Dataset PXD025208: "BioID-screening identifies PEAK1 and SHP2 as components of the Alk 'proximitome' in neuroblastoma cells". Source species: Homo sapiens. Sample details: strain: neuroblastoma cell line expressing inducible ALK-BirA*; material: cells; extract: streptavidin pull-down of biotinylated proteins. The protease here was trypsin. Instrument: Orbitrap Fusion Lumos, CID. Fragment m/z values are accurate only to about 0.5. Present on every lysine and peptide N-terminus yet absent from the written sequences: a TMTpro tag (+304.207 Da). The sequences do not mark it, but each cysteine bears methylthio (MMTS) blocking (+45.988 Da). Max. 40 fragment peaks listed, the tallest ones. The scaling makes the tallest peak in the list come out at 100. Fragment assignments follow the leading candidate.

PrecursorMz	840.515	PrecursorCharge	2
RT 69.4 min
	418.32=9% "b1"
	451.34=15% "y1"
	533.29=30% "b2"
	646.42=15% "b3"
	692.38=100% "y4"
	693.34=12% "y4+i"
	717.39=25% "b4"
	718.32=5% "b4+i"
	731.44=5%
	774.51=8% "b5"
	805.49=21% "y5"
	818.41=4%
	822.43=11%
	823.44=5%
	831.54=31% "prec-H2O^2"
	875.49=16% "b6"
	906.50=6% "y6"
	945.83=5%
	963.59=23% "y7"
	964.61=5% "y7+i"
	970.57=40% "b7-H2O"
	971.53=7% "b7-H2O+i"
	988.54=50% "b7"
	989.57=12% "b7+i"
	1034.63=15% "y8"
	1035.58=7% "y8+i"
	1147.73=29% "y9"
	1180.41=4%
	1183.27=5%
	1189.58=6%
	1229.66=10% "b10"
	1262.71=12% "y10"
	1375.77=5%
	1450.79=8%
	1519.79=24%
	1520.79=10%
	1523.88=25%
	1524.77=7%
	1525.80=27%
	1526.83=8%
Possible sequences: {"LDLAGTLPGSK": "very high, 99%"}
Modified residues: only the fixed ones
Calculated mass: 1679.0115 Da
Bond coverage: 8 of 10
Measured neutral mass: 1679.015 Da